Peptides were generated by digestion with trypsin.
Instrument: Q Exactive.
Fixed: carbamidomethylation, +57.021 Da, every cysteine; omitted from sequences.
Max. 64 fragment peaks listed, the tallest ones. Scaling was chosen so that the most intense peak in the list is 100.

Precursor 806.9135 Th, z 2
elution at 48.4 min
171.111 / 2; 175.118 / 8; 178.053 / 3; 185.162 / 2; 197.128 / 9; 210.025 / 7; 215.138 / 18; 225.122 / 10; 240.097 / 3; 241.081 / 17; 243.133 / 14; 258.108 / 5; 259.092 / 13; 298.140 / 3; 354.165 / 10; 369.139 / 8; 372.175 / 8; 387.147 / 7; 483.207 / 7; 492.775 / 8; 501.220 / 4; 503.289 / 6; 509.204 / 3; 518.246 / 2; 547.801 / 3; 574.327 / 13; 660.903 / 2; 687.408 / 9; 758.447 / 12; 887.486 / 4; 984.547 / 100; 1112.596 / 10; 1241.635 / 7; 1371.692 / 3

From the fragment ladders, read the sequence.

The precursor sits at m/z 806.9135 with charge 2+, so the neutral mass is 1611.812 Da.

y ions: C-terminus first, starting mass water plus a proton (19.018):
y1 175.118: +156.100 = R
y? 503.289: +328.171 = a gap (residues unknown)
y? 574.327: +71.038 = A
y? 687.408: +113.081 = L/I
y? 758.447: +71.039 = A
y? 887.486: +129.039 = E
y? 984.547: +97.061 = P
y? 1112.596: +128.049 = Q
y? 1241.635: +129.039 = E
Taking the last y ion from MH+ leaves 371.18 = a gap (residues unknown)

b ions, from the N-terminus, starting at a proton (1.007):
b2 243.133: +242.126 = maybe E + L/I, or K + N; order not shown
b3 372.175: +129.042 = E
b4 501.220: +129.045 = E

Reading, N- to C-terminus: [242.126]EEQPEALA[328.171]R (unresolved stretches are given as masses). Any L could be I.

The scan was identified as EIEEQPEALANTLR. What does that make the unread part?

242.126: EI, 242.127 by calculation
328.171: NTL, 328.175 by calculation
Peptide mass: 1611.810 Da (calculated).

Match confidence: 0.99
Fragment ions: {"y1": 175.118, "a2": 215.138, "b2-H2O": 225.122, "int EQ-H2O": 240.097, "int EE-H2O": 241.081, "b2": 243.133, "int EQ": 258.108, "int EE": 259.092, "int PEA": 298.140, "b3-H2O": 354.165, "int EEQ-H2O": 369.139, "b3": 372.175, "int EEQ": 387.147, "b4-H2O": 483.207, "y9^2": 492.775, "b4": 501.220, "y4": 503.289, "y10-H2O^2": 547.801, "y5": 574.327, "y6": 687.408, "y7": 758.447, "y8": 887.486, "y9": 984.547, "y10": 1112.596, "y11": 1241.635}